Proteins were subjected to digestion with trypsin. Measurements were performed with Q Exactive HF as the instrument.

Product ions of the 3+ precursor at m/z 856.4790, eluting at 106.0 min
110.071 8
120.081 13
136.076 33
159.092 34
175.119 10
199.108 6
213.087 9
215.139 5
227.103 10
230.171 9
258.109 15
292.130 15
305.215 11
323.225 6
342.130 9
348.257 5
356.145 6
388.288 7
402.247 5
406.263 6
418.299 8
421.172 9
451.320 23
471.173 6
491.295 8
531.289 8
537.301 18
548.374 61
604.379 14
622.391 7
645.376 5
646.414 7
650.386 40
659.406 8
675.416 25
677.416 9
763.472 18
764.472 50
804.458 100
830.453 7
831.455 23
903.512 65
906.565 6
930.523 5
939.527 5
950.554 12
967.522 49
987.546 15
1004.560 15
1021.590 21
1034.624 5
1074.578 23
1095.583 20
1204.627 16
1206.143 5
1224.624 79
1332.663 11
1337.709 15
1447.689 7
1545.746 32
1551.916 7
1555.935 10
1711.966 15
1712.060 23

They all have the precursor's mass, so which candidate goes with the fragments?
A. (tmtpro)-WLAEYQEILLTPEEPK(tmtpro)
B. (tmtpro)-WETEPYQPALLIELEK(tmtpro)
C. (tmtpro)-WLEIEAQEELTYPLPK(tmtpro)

A ((tmtpro)-WLAEYQEILLTPEEPK(tmtpro)).

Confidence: 0.99
Matched peaks: [(451.320, "y1"), (548.374, "y2"), (677.416, "y3"), (903.512, "y5"), (1004.560, "y6"), (491.295, "b1"), (604.379, "b2"), (675.416, "b3"), (804.458, "b4"), (967.522, "b5"), (1095.583, "b6"), (1224.624, "b7"), (1337.709, "b8"), (659.406, "y3-18"), (939.527, "a5"), (199.108, "internal TP"), (215.139, "internal LT"), (227.103, "internal PE"), (258.109, "internal QE"), (292.130, "internal YQ"), (356.145, "internal PEE"), (421.172, "internal EYQ"), (136.076, "imm. Y"), (159.092, "imm. W"), (305.215, "tag ion")]
Probably co-isolated: (tmtpro)-TMILWAPDEESGVWLEQVR (3+), giving y1 175.119, y3 402.247, y4 531.289, b2 537.301, b3 650.386, b4 763.472, y6 830.453